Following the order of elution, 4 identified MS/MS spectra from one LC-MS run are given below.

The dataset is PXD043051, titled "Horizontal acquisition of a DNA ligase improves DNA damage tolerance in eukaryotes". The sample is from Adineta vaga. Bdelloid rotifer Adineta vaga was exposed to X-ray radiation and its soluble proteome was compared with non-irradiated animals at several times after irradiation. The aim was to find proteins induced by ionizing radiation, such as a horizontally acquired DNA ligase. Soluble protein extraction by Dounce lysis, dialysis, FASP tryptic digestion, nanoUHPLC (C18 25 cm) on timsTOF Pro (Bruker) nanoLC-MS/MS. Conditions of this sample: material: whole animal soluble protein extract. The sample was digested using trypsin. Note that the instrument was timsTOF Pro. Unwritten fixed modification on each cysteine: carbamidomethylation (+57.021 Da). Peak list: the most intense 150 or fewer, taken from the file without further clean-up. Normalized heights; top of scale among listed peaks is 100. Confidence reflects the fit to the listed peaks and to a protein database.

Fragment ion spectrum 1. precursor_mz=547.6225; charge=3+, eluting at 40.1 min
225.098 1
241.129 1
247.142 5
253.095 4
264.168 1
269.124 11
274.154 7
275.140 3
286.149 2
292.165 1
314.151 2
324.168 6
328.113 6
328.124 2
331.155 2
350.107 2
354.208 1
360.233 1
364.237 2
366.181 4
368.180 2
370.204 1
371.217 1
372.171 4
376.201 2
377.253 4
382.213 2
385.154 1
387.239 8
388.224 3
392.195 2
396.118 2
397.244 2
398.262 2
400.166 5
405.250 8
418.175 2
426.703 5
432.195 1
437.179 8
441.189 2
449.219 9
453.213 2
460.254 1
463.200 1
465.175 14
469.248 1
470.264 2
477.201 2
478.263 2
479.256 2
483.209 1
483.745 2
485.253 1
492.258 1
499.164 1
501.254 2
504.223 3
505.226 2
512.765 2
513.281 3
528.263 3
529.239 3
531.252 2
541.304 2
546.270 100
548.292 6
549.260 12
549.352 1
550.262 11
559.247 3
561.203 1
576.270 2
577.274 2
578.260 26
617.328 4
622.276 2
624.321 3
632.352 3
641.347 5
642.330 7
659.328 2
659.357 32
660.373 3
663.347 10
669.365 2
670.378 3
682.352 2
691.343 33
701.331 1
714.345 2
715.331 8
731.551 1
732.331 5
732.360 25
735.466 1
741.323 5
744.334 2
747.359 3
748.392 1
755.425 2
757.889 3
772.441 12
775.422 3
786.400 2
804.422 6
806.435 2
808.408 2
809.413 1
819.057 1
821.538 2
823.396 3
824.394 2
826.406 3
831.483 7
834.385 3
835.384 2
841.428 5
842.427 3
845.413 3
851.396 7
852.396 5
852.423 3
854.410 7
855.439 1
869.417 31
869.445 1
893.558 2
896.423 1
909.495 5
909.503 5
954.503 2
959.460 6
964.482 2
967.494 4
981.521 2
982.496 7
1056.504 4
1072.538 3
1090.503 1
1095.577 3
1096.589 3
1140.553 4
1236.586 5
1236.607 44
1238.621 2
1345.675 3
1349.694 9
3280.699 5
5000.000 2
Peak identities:
- 225.098: int. DH-CO
- 253.095: int. DH
- 264.168: a2
- 269.124: int. PGN
- 274.154: b2-H2O
- 275.140: b2-NH3
- 292.165: b2
- 328.113: int. PDD
- 364.237: int. HII
- 366.181: int. DHI
- 377.253: a3
- 387.239: b3-H2O
- 388.224: b3-NH3
- 392.195: y3
- 400.166: int. PGNM
- 405.250: b3
- 426.703: b7-NH3 2+
- 432.195: y4-NH3
- 449.219: y4
- 465.175: int. PDDH
- 512.765: y9 2+
- 529.239: y5-NH3
- 578.260: int. PDDHI
- 617.328: b5
- 642.330: y6-NH3
- 659.357: y6
- 682.352: b12 2+
- 691.343: int. PDDHII
- 714.345: b6-H2O
- 715.331: b6-NH3
- 732.360: b6
- 755.425: y7-NH3
- 772.441: y7
- 851.396: b7-H2O
- 852.396: b7-H2O 13C
- 869.417: b7
- 909.495: y8
- 954.503: a8
- 964.482: b8-H2O
- 982.496: b8
- 1095.577: b9
- 1096.589: b9 13C
- 1236.607: y11
- 1345.675: b12-H2O
- 1349.694: y12
Candidate: KYLPDDHIIPGNMK
Estimated confidence: firm
Modified residues: none
Chemical formula: C74H117N19O21S
Mass error: +3.9 ppm

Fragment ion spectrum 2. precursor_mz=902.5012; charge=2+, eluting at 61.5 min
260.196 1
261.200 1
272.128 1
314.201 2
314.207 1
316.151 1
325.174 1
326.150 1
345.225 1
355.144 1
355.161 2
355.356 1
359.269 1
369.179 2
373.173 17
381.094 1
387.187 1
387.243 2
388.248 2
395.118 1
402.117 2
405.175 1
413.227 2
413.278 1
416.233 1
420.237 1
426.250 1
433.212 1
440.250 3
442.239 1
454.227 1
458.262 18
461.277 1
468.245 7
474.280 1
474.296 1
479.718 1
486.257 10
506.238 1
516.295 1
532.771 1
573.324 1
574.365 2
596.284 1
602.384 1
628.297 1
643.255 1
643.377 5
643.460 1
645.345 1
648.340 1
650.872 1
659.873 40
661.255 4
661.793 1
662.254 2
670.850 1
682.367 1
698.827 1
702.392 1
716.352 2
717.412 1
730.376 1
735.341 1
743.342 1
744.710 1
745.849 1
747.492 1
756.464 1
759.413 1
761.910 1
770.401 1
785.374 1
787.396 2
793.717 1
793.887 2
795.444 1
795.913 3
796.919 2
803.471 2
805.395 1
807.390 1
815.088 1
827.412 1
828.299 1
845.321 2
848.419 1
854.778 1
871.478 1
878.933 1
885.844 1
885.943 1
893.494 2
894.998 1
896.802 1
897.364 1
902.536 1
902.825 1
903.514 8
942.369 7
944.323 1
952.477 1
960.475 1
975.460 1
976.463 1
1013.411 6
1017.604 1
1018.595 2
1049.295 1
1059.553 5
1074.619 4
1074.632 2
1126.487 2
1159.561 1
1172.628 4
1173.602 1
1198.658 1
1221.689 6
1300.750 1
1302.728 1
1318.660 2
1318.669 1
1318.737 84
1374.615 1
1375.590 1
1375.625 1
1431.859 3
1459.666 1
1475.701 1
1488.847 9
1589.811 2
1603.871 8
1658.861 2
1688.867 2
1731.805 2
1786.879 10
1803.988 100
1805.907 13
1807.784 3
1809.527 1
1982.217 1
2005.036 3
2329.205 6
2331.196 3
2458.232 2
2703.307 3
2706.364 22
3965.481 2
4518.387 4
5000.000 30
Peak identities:
- 260.196: y2
- 316.151: b3
- 355.161: b4-H2O
- 359.269: y3
- 373.173: b4
- 458.262: a5
- 468.245: b5-H2O
- 474.296: y4
- 486.257: b5
- 602.384: y5
- 650.872: y12-H2O 2+
- 659.873: y12 2+
- 730.376: b7
- 787.396: b8
- 803.471: y7
- 893.494: p-H2O 2+
- 1017.604: y9
- 1074.619: y10
- 1221.689: y11
- 1318.737: y12
- 1488.847: y14
- 1603.871: y15
- 1803.988: p
Candidate: TVDGIPFGITSNKDVLK
Estimated confidence: firm
Modified residues: none
Chemical formula: C81H134N20O26
Mass error: +5.6 ppm

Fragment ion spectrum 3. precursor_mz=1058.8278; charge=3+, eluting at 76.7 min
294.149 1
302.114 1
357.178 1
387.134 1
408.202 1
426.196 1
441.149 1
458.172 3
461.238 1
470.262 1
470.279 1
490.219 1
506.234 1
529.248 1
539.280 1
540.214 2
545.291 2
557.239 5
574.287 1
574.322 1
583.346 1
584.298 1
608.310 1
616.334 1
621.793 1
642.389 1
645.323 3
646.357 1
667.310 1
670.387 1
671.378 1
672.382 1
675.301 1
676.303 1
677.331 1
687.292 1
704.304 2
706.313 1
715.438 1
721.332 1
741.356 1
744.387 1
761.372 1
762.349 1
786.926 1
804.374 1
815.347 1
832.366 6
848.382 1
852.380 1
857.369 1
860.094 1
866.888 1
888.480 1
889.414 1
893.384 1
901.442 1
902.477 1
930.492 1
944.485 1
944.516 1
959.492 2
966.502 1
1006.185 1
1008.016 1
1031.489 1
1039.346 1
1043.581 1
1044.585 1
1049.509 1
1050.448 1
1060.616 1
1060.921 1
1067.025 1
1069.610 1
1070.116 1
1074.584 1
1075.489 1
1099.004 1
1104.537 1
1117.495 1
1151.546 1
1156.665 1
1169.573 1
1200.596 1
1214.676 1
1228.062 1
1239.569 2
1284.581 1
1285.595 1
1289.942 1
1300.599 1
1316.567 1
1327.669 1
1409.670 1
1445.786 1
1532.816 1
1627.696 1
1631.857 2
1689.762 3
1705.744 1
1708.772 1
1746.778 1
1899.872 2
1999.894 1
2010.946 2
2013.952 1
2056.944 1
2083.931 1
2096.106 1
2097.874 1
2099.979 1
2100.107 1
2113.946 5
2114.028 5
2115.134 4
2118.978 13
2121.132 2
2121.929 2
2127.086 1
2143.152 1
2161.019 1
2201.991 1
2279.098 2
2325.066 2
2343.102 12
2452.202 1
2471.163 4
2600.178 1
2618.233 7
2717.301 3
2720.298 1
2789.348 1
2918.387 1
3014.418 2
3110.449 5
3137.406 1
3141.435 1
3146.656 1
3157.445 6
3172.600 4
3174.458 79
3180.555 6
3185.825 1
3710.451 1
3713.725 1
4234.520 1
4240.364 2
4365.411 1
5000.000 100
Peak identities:
- 294.149: y2
- 387.134: b3
- 458.172: b4
- 529.248: a5
- 557.239: b5
- 608.310: y5
- 704.304: b6
- 804.374: a7
- 815.347: b7-NH3
- 832.366: b7
- 1239.569: y10
- 1409.670: y12
- 2201.991: b20
- 2279.098: y21-CH4SO
- 2343.102: y21
- 2471.163: y22
- 2618.233: y23
- 2717.301: y24
- 3014.418: y27
- 3174.458: p
Candidate: CPEAVFQPSFLGMETAGIHETTYNSIM[Oxidation]K
Estimated confidence: good
Modified residues: oxidation on M27
Chemical formula: C139H212N34O45S3
Mass error: +3.4 ppm

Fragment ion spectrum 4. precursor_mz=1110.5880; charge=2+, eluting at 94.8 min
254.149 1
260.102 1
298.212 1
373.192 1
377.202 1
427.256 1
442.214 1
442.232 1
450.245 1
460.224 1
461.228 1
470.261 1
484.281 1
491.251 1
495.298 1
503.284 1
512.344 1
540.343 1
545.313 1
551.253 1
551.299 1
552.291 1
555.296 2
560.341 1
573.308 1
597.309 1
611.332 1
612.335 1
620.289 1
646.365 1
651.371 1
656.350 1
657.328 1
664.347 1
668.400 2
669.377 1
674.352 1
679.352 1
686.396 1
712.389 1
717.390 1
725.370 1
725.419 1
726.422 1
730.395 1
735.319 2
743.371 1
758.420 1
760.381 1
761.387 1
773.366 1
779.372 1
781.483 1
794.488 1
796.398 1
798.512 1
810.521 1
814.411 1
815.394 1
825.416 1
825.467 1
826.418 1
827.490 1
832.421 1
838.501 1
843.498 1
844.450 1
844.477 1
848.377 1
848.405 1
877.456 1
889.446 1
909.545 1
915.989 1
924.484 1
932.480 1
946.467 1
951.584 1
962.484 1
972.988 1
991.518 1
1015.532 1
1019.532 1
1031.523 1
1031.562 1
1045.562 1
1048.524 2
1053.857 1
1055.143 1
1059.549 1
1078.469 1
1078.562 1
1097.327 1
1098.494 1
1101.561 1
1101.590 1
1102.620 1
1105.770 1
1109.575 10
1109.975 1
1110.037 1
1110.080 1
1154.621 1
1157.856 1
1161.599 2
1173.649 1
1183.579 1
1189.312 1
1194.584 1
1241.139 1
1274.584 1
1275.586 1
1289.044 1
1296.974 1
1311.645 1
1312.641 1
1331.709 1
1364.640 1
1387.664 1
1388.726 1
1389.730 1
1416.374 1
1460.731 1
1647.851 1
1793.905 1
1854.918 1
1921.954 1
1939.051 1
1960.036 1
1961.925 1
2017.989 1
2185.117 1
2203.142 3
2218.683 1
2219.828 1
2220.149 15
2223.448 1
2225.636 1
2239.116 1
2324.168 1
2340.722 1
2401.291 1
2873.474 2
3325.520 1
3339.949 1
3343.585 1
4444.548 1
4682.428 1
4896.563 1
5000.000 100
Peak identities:
- 260.102: b2
- 373.192: b3
- 377.202: y3
- 442.214: b4-H2O
- 460.224: b4
- 491.251: y4
- 545.313: a5
- 555.296: b5-H2O
- 573.308: b5
- 620.289: y5
- 656.350: b6-H2O
- 657.328: b6-NH3
- 674.352: b6
- 730.395: y14 2+
- 735.319: y6
- 743.371: b7-H2O
- 814.411: b8-H2O
- 815.394: b8-NH3
- 832.421: b8
- 848.405: y7
- 889.446: b9
- 924.484: y18 2+
- 946.467: b10
- 1031.562: a11
- 1048.524: y9
- 1059.549: b11
- 1101.561: p-H2O 2+
- 1154.621: b12-H2O
- 1161.599: y10
- 1331.709: y12
- 1388.726: y13
- 1389.730: y13 13C
- 1647.851: y16
- 2220.149: p
Candidate: MQLSITSAGGILSLLDENTEK
Estimated confidence: good
Modified residues: none
Chemical formula: C94H162N24O35S
Mass error: +11.7 ppm